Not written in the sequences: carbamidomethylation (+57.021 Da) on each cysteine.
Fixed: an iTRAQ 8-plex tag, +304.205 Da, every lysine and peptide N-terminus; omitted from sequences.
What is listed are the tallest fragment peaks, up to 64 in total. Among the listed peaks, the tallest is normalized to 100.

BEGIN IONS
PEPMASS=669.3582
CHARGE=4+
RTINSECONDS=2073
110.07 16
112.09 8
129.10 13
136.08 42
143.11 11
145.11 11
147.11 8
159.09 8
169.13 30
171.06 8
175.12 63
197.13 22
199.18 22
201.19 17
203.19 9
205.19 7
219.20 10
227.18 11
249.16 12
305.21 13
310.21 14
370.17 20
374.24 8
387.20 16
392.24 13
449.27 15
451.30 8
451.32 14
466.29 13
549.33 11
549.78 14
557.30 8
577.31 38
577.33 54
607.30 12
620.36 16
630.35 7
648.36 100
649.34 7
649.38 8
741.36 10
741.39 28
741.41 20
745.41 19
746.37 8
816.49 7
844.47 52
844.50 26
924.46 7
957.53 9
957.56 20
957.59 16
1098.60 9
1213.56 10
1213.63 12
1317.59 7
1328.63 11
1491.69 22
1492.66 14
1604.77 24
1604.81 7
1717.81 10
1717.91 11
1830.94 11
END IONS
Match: SGQAPVLIIYDDSNRPSGIPDR
Certainty: 99%
Competing matches: none
Mods: only the fixed ones
Elemental formula: C109[13C]7H188N33[15N]O38
Precursor mass error: +0.3 ppm
Intensity explained: 57%
Source protein: Ig-like domain-containing protein (A0ABI7ZW30)
Protein positions: 82-103
Taxon: Felis catus
Precursor neutral mass: 2673.404 Da
Residues the ladder does not order: S13-R15, P16-S17, G18-I19, P20-D21
Assignments: 175.12 -> y1, 387.20 -> y3, 557.30 -> y5, 741.39 -> y7, 549.78 -> y10^2+, 607.30 -> y11^2+, 1328.63 -> y12, 1491.69 -> y13, 1604.77 -> y14, 1830.94 -> y16, 392.24 -> b1, 449.27 -> b2, 577.33 -> b3, 648.36 -> b4, 745.41 -> b5, 844.50 -> b6, 957.56 -> b7, 370.17 -> y3-NH3, 630.35 -> b4-H2O, 549.33 -> a3, 816.49 -> a6, 169.13 -> int(PV-CO), 197.13 -> int(PV), 310.21 -> int(PVL), 112.09 -> immonium R-NH3, 136.08 -> immonium Y, 305.21 -> tag ion

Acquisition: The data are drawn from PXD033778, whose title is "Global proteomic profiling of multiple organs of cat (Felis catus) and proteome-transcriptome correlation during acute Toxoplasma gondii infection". The sample comes from Felis catus. Sample conditions: time: 7 days post-infection. The proteins underwent trypsin digestion. Recorded on TripleTOF 5600.